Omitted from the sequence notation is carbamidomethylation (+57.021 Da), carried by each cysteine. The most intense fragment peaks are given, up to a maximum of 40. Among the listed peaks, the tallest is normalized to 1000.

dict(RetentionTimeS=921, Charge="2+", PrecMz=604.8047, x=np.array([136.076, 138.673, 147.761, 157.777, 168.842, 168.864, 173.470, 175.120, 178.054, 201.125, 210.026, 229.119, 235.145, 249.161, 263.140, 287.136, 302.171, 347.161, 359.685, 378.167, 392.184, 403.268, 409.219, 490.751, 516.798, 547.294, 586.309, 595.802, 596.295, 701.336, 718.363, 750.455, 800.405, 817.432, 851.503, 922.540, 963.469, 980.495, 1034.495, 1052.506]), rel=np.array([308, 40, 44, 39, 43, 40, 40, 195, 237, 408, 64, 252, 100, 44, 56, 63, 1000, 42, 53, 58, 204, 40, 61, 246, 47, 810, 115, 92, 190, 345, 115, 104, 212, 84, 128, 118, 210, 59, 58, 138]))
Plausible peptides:
- DIYVDSANRR [99%]
Precursor error: +0.2 ppm
Matched intensity: 80%
Bonds covered: 6 of 9
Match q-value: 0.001
Ions assigned: 136.076: immonium Y, 175.120: y1, 201.125: a2, 229.119: b2, 235.145: YV-CO internal, 263.140: YV internal, 302.171: y5^2, 359.685: y6^2, 378.167: YVD internal, 392.184: b3, 409.219: y7^2, 490.751: y8^2, 547.294: y9^2, 586.309: y5-NH3, 595.802: prec-H2O^2, 596.295: prec-NH3^2, 701.336: y6-NH3, 718.363: y6, 800.405: y7-NH3, 817.432: y7, 963.469: y8-NH3, 980.495: y8, 1034.495: b9

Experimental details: Organism(s): Candidatus Kuenenia stuttgartensis. The sample: run type: fraction series; strain: CSTR1; material: cell extract; extract: size exclusion fraction F4 (0.5 mL); fraction: F4. enzyme=trypsin. Fragmentation by HCD; spectra measured on Orbitrap Fusion.